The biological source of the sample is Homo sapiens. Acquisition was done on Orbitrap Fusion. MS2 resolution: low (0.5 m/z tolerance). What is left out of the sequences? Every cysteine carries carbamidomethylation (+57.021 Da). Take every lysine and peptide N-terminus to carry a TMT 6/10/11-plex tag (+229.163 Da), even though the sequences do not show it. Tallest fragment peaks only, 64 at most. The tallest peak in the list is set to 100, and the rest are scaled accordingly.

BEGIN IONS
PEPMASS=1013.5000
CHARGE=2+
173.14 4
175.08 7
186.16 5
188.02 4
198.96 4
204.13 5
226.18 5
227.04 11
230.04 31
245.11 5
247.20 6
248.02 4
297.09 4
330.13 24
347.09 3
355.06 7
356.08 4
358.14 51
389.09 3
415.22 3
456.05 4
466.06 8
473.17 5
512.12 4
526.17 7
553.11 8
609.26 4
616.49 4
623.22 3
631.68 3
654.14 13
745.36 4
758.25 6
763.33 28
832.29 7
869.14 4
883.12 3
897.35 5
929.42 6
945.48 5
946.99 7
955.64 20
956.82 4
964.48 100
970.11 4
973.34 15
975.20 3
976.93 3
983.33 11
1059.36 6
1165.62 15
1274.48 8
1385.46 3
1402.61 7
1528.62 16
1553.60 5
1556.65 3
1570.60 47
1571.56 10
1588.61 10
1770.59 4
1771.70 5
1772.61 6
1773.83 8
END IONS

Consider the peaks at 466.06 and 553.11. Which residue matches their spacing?
Difference 87.05, in line with serine (S) (residue mass 87.03).

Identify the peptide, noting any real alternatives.
QPAQSQNLS(ph)PLSGFSR (confidence 0.99)

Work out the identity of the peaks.
175.08 (y1) | 466.06 (y4) | 553.11 (y5) | 763.33 (y7) | 1571.56 (y14) | 358.14 (b1) | 526.17 (b3) | 654.14 (b4) | 983.33 (b7) | 745.36 (y7-18) | 832.29 (y8-98) | 945.48 (y9-98) | 473.17 (y9-98^2+) | 1059.36 (y10-98) | 1274.48 (y12-98) | 1402.61 (y13-98) | 1553.60 (y14-18) | 1570.60 (y15-98) | 1165.62 (b9-98) | 330.13 (a1) | 964.48 (precursor-98^2+)

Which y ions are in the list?
y1, y4, y5, y7 and y14.

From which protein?
Cingulin (CGN, Q9P2M7), residues 250 to 265.

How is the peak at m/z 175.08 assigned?
m/z 175.08, ion y1, the last residue (R), charge 1+.